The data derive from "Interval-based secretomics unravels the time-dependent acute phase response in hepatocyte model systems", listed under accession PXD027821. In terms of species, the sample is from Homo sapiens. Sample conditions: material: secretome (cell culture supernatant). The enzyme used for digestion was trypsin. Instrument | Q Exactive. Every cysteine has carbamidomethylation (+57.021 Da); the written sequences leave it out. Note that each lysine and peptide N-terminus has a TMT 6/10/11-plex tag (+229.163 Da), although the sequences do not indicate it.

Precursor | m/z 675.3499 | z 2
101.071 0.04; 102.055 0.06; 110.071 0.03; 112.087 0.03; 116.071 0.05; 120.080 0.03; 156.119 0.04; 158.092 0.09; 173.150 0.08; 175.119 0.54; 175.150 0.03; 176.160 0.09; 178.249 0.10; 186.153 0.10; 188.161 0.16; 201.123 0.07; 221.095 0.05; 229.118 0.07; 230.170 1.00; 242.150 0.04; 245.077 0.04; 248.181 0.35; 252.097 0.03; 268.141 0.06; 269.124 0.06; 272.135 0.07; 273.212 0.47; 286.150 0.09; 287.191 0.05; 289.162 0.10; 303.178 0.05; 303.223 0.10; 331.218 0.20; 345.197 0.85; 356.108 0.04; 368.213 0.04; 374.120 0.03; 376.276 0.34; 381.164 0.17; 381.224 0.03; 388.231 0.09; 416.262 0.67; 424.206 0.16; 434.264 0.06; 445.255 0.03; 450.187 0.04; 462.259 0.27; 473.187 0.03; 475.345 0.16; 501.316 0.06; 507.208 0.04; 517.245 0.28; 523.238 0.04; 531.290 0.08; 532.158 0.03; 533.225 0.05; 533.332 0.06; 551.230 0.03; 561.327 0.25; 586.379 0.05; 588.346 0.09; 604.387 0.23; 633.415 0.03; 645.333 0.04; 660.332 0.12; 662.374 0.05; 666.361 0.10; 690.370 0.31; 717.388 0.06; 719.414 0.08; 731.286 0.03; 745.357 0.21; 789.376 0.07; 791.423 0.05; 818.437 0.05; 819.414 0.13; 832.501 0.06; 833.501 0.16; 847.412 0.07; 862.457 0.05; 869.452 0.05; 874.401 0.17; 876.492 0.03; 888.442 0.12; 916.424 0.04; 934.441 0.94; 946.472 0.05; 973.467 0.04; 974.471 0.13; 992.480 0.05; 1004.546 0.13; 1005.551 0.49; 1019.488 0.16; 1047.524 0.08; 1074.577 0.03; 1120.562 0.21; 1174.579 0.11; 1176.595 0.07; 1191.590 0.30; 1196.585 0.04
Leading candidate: TMVEEDLQR
Conf.: 99%
Explained intensity: 42%
Bonds covered: 8 of 8
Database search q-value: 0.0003
From protein: Golgin subfamily A member 3 (GOLGA3, Q08378)
Protein's organism: Homo sapiens
Residues the ladder does not order: none
Fragment assignments: 175.12 (y1); 303.18 (y2); 416.26 (y3); 531.29 (y4); 660.33 (y5); 789.38 (y6); 888.44 (y7); 1019.49 (y8); 331.22 (b1); 462.26 (b2); 561.33 (b3); 690.37 (b4); 819.41 (b5); 934.44 (b6); 1047.52 (b7); 158.09 (y1-NH3); 286.15 (y2-NH3); 916.42 (b6-H2O); 303.22 (a1); 434.26 (a2); 533.33 (a3); 662.37 (a4); 791.42 (a5); 356.11 (internal EED-H2O); 374.12 (internal EED); 473.19 (internal VEED); 101.07 (imm(Q)); 102.06 (imm(E)); 112.09 (imm(R-NH3)); 230.17 (intact tag)